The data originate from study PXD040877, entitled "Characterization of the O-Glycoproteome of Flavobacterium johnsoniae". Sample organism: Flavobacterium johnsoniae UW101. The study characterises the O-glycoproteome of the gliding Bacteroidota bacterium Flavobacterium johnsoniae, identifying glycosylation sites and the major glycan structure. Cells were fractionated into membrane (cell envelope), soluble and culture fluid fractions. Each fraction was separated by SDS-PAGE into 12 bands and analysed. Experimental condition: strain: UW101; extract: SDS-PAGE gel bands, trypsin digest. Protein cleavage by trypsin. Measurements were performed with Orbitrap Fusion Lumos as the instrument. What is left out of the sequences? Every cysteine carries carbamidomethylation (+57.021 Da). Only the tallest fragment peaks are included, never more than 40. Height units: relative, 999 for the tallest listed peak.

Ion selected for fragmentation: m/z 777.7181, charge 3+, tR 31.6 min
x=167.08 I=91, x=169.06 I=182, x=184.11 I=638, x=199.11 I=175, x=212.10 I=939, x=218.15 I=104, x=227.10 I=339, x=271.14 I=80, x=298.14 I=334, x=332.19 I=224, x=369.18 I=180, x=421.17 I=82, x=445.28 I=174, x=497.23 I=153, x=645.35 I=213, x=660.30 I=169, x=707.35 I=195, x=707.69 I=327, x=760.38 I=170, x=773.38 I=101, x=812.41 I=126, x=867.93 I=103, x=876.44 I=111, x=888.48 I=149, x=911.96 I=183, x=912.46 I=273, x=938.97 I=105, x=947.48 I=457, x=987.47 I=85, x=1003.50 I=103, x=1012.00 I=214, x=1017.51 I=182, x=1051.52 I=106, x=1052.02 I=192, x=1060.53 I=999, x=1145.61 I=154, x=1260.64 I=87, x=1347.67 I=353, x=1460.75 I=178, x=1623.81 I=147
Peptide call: (+26)-ANPEAAQYISDKEKDAELNAK
Reliability: likely, 65%
Other possibilities: none close
Neutral mass: 2330.132 Da
Fragment ions:
184.11	a2
199.11	PE-CO internal
212.10	b2
218.15	y2
227.10	PE internal
271.14	AAQ internal
298.14	PEA internal
332.19	y3
369.18	PEAA internal
421.17	b4-NH3
445.28	y4
497.23	PEAAQ internal
645.35	y6
660.30	PEAAQY internal
707.35	y19³⁺
707.69	y19³⁺+i
760.38	y7
812.41	y14²⁺
867.93	y15-NH3²⁺
876.44	y15²⁺
888.48	y8
911.96	y16²⁺
912.46	y16²⁺+i
938.97	y17-NH3²⁺
947.48	y17²⁺
1003.50	y18-NH3²⁺
1012.00	y18²⁺
1017.51	y9
1051.52	y19-H2O²⁺
1052.02	y19-NH3²⁺
1060.53	y19²⁺
1145.61	y10
1260.64	y11
1347.67	y12
1460.75	y13
1623.81	y14